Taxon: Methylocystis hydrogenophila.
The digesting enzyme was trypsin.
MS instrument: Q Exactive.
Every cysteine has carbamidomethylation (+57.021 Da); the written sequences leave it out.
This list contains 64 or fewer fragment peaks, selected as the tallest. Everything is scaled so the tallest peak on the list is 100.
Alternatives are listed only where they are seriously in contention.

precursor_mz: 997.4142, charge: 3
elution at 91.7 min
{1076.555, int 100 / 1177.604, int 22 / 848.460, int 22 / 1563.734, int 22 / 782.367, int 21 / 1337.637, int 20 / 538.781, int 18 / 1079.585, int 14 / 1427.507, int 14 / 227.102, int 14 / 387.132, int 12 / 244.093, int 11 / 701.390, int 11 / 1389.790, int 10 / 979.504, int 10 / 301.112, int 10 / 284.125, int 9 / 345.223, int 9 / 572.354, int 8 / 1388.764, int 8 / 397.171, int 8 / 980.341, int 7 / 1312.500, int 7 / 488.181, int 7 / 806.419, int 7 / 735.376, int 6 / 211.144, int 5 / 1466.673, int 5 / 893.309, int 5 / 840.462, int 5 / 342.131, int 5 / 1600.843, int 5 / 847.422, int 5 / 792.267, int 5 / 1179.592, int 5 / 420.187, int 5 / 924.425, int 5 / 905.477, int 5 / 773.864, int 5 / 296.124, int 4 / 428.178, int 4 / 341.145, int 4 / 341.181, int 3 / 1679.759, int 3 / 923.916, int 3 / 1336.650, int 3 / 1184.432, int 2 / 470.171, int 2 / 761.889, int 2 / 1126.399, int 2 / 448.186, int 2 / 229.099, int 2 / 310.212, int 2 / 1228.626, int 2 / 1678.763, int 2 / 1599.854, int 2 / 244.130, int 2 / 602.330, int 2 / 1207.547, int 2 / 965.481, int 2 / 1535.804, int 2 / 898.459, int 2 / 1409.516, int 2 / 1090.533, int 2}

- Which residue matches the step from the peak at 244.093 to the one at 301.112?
  A residue mass of 57.021, that of glycine (G), matches the observed gap of 57.019.

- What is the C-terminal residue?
  Arginine, symbol R.

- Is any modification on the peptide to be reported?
  Yes, it carries oxidation on M9.

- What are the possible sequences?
  DQGFSTGCM(ox)SGPADPECTPMFENLGLR
Match confidence: very high, 99%
Could also be: nothing close

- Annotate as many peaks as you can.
  y(3) (345.223), y(5) (572.354), y(6) (701.390), y(7) (848.460), y(8) (979.504), y(9) (1076.555), y(9)^2 (538.781), y(10) (1177.604), y(11) (1337.637), y(12) (1466.673), y(13) (1563.734), y(13)^2 (782.367), y(14) (1678.763), y(16)^2 (923.916), b(2) (244.093), b(3) (301.112), b(4) (448.186), b(13) (1312.500), b(14) (1427.507), y(13)-NH3^2 (773.864), b(11)-H2O (1126.399), b(14)-H2O (1409.516), a(4) (420.187), int. PE (227.102), int. PM (229.099), int. PAD (284.125), int. GPAD (341.145), int. DPE (342.131), int. PEC (387.132), int. PECT (488.181), y(16)^2+i (924.425), y(14)+i (1679.759)

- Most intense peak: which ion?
  Identity of m/z 1076.555: y(9) - the last 9 residues (PMFENLGLR), charge 1+.